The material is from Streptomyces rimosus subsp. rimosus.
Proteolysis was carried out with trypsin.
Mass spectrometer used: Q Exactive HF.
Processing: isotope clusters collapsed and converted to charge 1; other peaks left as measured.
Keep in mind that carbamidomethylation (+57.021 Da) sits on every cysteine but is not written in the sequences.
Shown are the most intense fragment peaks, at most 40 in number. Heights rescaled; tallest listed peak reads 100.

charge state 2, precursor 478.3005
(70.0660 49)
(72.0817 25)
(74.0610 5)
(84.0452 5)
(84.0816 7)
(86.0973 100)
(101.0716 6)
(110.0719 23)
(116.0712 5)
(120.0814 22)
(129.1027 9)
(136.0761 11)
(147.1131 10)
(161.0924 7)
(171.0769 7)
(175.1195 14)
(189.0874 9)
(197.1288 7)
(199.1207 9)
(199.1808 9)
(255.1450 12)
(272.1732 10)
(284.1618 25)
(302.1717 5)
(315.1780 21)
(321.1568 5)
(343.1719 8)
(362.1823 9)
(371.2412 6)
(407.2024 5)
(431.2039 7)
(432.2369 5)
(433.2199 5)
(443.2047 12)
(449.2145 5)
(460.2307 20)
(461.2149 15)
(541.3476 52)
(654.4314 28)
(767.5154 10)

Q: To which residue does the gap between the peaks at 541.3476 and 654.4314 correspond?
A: gap=113.0838; residue=leucine or isoleucine (L/I); residue mass=113.0841

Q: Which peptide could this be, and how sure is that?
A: STLLGLVPR (99%)

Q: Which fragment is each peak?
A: y1 = 175.1195; y2 = 272.1732; y3 = 371.2412; y5 = 541.3476; y6 = 654.4314; y7 = 767.5154; b2 = 189.0874; b3 = 302.1717; y2-NH3 = 255.1450; b2-H2O = 171.0769; b3-H2O = 284.1618; a2 = 161.0924; internal VP = 197.1288; Imm-P = 70.0660; Imm-V = 72.0817; Imm-T = 74.0610; Imm-L/I = 86.0973

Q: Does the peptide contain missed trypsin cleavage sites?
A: No, none.